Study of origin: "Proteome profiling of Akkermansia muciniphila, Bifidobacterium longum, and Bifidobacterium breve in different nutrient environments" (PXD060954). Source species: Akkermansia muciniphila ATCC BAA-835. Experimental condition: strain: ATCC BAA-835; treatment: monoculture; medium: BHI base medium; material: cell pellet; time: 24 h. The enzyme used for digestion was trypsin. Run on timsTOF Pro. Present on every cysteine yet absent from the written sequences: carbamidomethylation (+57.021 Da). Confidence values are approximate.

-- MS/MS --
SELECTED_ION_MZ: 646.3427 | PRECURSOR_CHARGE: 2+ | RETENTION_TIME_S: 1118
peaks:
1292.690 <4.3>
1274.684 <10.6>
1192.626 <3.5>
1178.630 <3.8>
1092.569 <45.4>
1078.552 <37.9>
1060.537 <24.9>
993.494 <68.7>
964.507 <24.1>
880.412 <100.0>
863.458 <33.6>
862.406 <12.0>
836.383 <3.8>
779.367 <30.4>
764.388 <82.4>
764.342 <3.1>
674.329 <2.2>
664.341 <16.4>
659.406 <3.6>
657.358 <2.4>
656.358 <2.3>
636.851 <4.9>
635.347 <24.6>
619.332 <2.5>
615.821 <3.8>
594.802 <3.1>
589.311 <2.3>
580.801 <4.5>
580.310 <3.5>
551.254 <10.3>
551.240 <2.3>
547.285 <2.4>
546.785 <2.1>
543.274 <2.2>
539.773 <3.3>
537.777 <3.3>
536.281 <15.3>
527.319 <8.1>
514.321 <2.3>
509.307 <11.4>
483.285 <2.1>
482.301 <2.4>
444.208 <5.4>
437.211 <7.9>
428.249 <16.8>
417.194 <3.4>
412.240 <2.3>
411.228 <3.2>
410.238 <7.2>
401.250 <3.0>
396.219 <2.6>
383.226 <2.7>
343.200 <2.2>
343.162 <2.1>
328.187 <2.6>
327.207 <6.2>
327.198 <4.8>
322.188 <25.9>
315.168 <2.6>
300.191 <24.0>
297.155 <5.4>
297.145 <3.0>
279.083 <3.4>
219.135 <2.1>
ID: LVNTVEVVDFR picked at isotope +1
Est. probability: 90%
Monoisotopic mass: 1289.6980 Da | Matched intensity: 47% | Bonds covered: 9 of 10 | Source protein: Acetolactate synthase small subunit (Amuc_0809, B2UQA7) | Protein positions: 68-78 | Protein's organism: Akkermansia muciniphila | Measured neutral mass: 1290.671 Da (M+1 peak) | Order not shown by the fragments: F10-R11
Assignments: 764.388 is y6 | 1078.552 is y9 | 863.458 is y7 | 322.188 is y2 | 1060.537 is y9-H2O | 635.347 is y5 | 964.507 is y8 | 428.249 is b4 | 536.281 is y4 | 509.307 is b5-H2O | 527.319 is b5 | 437.211 is y3 | 410.238 is b4-H2O | 327.207 is b3 | 444.208 is int(NTVE) | 636.851 is precursor-H2O²⁺ | 580.801 is y10-NH3²⁺ | 580.310 is y10-H2O²⁺ | 539.773 is y9²⁺ | 411.228 is b4-NH3 | 328.187 is int(VEV) | 657.358 is b6 13C | 589.311 is y10²⁺ | 656.358 is b6